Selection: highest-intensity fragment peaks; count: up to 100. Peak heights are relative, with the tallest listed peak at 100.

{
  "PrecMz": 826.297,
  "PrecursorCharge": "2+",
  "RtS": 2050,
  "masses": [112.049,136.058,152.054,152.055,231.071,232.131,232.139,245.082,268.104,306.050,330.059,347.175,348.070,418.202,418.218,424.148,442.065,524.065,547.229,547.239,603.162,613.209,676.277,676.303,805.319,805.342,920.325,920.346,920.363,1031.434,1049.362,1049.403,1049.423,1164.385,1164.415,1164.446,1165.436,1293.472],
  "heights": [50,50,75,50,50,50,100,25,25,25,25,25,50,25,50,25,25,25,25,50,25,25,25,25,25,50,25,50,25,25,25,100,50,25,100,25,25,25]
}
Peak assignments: 232.14 (y2), 418.20 (y4), 547.24 (y5), 676.28 (y6), 805.34 (y7), 920.36 (y8), 1049.40 (y9), 1164.42 (y10), 1293.47 (y11)
Peptide matches:
* GADDEDEDEEEADGR, 99%
Chemical formula: C61H90N18O36
Monoisotopic mass: 1650.5765 Da
Bonds covered: 9 of 14
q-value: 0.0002
Protein match: RING-type domain-containing protein (CHLRE_10g451350v5, A0A2K3DB65)
Protein positions: 87-101
Stretches of unproven order: G1-D4, A12-D13, G14-R15

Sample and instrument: The sample derives from Chlamydomonas reinhardtii. Digested with trypsin. The instrument was TripleTOF 5600.